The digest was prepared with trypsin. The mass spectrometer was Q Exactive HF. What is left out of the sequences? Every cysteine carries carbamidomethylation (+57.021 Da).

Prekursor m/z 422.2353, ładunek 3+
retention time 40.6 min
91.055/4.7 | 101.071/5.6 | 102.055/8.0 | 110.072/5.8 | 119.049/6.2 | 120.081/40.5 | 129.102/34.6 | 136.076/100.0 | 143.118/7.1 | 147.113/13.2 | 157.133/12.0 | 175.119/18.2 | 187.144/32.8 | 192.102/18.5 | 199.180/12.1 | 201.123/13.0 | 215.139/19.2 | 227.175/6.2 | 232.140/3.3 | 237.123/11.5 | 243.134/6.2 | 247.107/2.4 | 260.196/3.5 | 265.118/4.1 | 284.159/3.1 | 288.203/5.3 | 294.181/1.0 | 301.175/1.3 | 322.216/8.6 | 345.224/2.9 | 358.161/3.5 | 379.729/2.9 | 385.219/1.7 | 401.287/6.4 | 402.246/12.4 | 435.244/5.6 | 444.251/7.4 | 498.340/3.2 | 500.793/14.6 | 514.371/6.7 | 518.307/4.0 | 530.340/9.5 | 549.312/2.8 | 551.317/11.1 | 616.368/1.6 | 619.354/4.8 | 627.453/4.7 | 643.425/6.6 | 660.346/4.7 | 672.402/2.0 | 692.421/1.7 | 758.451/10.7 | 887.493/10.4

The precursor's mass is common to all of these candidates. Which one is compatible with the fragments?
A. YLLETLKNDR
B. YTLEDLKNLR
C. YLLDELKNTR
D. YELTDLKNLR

B, peptide YTLEDLKNLR. Matched b and y ions by option: 2 for A, 13 for B, 3 for C and 9 for D.

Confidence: 99%
Assignments:
Imm-Y	136.08
internal TL-28	187.14
internal TL	215.14
y1	175.12
y8(2+)	500.79
y3	402.25
a2	237.12
y9(2+)	551.32
y6	758.45
y7	887.49
y4	530.34
y5(2+)	322.22
Imm-E	102.06
y7(2+)	444.25
y5	643.43
internal LE	243.13
y7-18(2+)	435.24
y2	288.20
b2	265.12
internal LED	358.16
y6(2+)	379.73
b2-18	247.11
y3-17	385.22